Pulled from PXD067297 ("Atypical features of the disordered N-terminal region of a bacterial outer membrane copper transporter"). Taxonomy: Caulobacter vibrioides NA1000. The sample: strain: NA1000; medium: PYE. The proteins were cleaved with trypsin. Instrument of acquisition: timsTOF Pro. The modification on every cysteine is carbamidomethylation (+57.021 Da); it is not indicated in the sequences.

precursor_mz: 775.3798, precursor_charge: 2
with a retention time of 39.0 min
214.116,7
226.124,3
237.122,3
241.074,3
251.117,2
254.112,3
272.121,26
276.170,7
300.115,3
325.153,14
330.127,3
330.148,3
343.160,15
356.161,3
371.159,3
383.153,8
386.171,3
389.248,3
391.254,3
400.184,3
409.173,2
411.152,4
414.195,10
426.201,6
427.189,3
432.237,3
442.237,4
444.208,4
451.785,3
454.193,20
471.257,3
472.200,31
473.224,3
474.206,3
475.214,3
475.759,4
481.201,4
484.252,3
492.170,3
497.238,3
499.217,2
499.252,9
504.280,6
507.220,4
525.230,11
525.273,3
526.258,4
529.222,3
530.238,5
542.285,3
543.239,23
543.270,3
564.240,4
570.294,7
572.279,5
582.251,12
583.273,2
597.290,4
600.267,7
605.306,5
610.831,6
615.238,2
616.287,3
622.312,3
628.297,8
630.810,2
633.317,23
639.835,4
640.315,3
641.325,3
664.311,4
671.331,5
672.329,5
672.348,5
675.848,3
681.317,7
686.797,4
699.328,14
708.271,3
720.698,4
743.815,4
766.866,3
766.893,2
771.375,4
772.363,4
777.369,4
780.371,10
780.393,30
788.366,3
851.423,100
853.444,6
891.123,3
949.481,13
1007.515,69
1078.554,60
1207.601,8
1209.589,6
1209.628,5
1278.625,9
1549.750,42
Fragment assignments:
851.42,y7
1007.52,y9
1078.55,y10
1549.75,precursor
472.20,b5
780.39,y6
272.12,b3
633.32,y5
543.24,b6
454.19,b5-H2O
343.16,b4
699.33,b8
325.15,b4-H2O
582.25,b7-H2O
525.23,b6-H2O
1278.63,y12
1207.60,y11
600.27,b7
214.12,internal-AAA
681.32,b8-H2O
276.17,y2
504.28,y4
671.33,a8
444.21,a5
475.76,y8++
389.25,y3
254.11,b3-H2O
616.29,y5-NH3
766.87,precursor-NH3++
630.81,y12-H2O++
Call: EAAAEAGVAFEDLTR (secure)
Modifications: none | Error: +2.0 ppm | Explained intensity: 67% | Source protein: tRNA threonylcarbamoyl adenosine modification protein, YeaZ family (CCNA_00057, A0A0H3C4D9) | Residues: 44-58 | Organism: Caulobacter vibrioides | Observed mass: 1548.745 Da